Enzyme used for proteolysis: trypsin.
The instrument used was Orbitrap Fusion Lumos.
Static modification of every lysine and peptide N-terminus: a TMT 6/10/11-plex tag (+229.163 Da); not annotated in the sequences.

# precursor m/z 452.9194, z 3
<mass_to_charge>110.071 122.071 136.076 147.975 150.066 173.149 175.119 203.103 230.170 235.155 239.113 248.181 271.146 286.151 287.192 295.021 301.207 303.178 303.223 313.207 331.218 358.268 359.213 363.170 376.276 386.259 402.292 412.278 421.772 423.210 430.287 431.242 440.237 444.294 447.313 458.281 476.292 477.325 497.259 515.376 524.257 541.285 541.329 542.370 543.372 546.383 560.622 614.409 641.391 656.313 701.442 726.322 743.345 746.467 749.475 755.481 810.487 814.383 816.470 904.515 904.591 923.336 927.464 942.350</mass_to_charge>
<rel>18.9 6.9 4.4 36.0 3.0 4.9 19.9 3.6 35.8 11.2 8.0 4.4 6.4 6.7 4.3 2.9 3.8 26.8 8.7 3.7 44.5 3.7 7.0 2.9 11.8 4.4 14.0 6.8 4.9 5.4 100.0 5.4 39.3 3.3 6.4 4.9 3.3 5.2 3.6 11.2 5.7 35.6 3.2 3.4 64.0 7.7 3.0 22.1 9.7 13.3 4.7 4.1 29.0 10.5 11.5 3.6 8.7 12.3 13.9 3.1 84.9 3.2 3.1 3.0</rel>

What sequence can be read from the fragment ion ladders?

Precursor: m/z 452.9194; charge: 3+; neutral mass: 1355.736 Da.

y ladder as read from the C-terminus, with water plus a proton (19.018) as the base:
y1 175.119: +156.101 = R
y2 303.178: +128.059 = Q
y3 440.237: +137.059 = H
y4 541.285: +101.048 = T
y5 656.313: +115.028 = D
y6 743.345: +87.032 = S
y7 814.383: +71.038 = A
y8 927.464: +113.081 = L/I
The whole peptide (MH+) lies 429.28 above the last y ion, matching a gap consistent with L/I + S, or T + V, after taking off the terminal +229.16

The b ladder begins at 1.007 (a proton) and is read from the N-terminus:
b1 331.218: +330.211 = T with the terminal +229.16
b2 430.287: +99.069 = V
b3 543.372: +113.085 = L/I
b4 614.409: +71.037 = A
b5 701.442: +87.033 = S
b6 816.470: +115.028 = D

The matching sequence is TVLASDTHQR, which has a calculated mass of 1355.736 Da. Note that the steps do not separate L from I.

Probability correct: 99%
Matched peaks: 110.071 imm. H, 175.119 y1+, 230.170 whole tag, 239.113 internal TH, 271.146 y4++, 286.151 y2-NH3+, 303.178 y2+, 303.223 a1+, 331.218 b1+, 363.170 y6-H2O++, 402.292 a2+, 412.278 b2-H2O+, 423.210 y3-NH3+, 430.287 b2+, 440.237 y3+, 515.376 a3+, 524.257 y4-NH3+, 541.285 y4+, 543.372 b3+, 614.409 b4+, 656.313 y5+, 701.442 b5+, 726.322 y6-NH3+, 743.345 y6+, 814.383 y7+, 816.470 b6+, 927.464 y8+